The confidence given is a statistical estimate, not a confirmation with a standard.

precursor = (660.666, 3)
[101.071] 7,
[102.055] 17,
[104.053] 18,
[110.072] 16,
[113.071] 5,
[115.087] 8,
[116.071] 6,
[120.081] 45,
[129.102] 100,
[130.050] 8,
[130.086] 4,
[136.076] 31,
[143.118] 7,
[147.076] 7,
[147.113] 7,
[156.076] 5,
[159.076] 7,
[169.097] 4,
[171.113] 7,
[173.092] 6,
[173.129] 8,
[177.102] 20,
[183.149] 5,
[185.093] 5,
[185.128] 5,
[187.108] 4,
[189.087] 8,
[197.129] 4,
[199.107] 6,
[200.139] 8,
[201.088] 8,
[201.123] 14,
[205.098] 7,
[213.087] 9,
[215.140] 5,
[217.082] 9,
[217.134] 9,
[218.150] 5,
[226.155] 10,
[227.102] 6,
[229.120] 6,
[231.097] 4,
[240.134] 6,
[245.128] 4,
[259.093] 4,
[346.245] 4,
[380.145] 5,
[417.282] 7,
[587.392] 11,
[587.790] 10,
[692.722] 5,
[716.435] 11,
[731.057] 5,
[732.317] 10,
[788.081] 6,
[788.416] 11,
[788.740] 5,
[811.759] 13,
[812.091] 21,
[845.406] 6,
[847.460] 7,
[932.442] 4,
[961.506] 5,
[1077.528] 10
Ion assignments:
  147.113 y1 +K
  218.150 y2 +A
  346.245 y3 +K
  417.282 y4 +A
  587.392 y6 +AV
  716.435 y7 +E
  847.460 y8 +M
  961.506 y9 +N
  732.317 b6
  845.406 b7 +L
  932.442 b8 +S
  129.102 y1-H2O
  130.086 y1-NH3
  200.139 y2-H2O
  201.123 y2-NH3
  102.055 imm E
  104.053 imm M
Potential peptides:
#1 KMEIDDLSSNMEAVAKAK [near certain, 99%]
Modifications: none
Chemical formula: C82H142N22O30S2
Theoretical neutral mass: 1978.9704 Da
Intensity explained: 37%
Measured neutral mass: 1978.976 Da
Stretches of unproven order: K1-D6, A13-V14

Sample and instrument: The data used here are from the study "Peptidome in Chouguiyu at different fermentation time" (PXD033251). Species of origin: Siniperca chuatsi. The study profiles the peptidome of Chouguiyu, a traditional fermented mandarin fish, after 0, 4 and 8 days of fermentation, with three samples per time point. It aims to identify ACE inhibitory peptides, their precursor proteins, and the microbes whose proteases may form them. Fish homogenised in 0.01 M HCl, ethanol precipitation of protein, desalting, lyophilisation, Oasis HLB and MCX cleanup; Easy-nLC 1200 C18 90 min gradient, Q Exactive HF-X positive mode, m/z 350-1500, data-dependent top-20 MS/MS. Recorded for this sample: material: fermented fish (Chouguiyu); treatment: spontaneous fermentation; time: 8 days fermentation; extract: peptide extract (0.01 M HCl, ethanol deproteinised). The samples were not digested with a protease. Fragmentation was carried out by HCD.